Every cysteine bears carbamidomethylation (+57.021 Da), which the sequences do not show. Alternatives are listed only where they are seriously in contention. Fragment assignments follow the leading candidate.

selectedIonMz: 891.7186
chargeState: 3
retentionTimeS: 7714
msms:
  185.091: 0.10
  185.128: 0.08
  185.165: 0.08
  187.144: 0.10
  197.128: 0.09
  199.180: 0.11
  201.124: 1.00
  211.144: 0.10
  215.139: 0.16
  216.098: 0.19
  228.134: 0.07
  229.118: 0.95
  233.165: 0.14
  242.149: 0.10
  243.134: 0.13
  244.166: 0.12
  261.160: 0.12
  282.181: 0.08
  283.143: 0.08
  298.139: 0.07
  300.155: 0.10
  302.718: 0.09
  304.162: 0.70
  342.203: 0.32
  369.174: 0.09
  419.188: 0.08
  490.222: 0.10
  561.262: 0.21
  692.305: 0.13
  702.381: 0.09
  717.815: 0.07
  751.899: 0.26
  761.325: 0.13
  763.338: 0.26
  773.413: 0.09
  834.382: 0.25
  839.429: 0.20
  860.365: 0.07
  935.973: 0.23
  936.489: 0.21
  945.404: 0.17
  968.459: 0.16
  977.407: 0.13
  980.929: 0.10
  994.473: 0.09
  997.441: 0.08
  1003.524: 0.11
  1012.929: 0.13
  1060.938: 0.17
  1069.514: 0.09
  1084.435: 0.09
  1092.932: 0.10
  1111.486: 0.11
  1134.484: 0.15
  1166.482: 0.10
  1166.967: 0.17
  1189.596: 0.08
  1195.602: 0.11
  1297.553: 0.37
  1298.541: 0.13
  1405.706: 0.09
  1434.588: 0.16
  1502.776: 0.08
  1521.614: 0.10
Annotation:
304.162,y2
419.188,y3
490.222,y4
561.262,y5
692.305,y6
763.338,y7
834.382,y8
997.441,y9
1111.486,y10
1297.553,y12
1434.588,y13
717.815,y13++
761.325,y14++
977.407,y18++
1012.929,y19++
1092.932,y20++
1166.482,y21++
229.118,b2
342.203,b3
945.404,y18-CH4SO++
980.929,y19-CH4SO++
1060.938,y20-CH4SO++
1084.435,y20-NH3++
1134.484,b10-H2O
201.124,a2
233.165,internal IF-CO
242.149,internal AGL
261.160,internal IF
Top candidate: DIIFCAGLM(ox)DSHGENYAAMAADER (0.99)
PTMs: oxidation on M9; Chemical formula: C111H169N31O40S3; Calculated monoisotopic mass: 2672.1305 Da; Matched intensity: 60%; Bond coverage: 17 of 23; Observed mass: 2672.134 Da

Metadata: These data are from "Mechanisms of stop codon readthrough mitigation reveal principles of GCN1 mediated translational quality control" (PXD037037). Species listed for the study: Caenorhabditis elegans and Homo sapiens. Digestion of the proteins employed trypsin. Spectra were recorded on Q Exactive HF using HCD fragmentation.